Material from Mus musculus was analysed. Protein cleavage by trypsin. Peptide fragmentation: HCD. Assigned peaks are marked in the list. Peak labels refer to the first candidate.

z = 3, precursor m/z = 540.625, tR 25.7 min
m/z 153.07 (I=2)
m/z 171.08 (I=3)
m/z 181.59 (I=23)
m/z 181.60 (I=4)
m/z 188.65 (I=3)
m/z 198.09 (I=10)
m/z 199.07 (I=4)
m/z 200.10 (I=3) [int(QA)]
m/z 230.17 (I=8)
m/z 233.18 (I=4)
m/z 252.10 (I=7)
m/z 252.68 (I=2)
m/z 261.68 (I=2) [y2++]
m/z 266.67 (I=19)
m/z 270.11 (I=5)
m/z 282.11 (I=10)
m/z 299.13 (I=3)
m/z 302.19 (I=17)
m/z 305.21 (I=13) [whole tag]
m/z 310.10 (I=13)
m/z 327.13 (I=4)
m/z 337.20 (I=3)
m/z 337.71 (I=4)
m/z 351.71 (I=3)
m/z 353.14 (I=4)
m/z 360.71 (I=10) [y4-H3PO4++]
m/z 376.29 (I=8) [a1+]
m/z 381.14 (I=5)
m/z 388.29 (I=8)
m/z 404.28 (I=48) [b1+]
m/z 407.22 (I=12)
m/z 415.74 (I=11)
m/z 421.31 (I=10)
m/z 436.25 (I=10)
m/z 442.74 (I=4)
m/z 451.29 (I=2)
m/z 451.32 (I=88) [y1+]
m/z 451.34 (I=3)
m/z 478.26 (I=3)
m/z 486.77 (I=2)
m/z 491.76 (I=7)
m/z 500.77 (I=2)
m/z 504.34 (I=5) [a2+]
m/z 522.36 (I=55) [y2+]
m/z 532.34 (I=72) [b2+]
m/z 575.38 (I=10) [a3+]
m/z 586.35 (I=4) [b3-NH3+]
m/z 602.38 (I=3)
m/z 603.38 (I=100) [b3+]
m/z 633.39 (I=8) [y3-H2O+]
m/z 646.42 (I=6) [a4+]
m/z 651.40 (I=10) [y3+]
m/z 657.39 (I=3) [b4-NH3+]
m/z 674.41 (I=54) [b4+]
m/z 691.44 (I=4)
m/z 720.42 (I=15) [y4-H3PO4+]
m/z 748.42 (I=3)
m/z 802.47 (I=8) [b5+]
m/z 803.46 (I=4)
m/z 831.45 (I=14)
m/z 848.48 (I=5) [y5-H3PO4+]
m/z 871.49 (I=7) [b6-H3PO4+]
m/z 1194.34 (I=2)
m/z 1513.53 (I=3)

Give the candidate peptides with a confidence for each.
(+304.21)-VQAAQS(+79.97)EAK(+304.21)
Reliability: 0.99

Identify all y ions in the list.
y1, y2 and y3.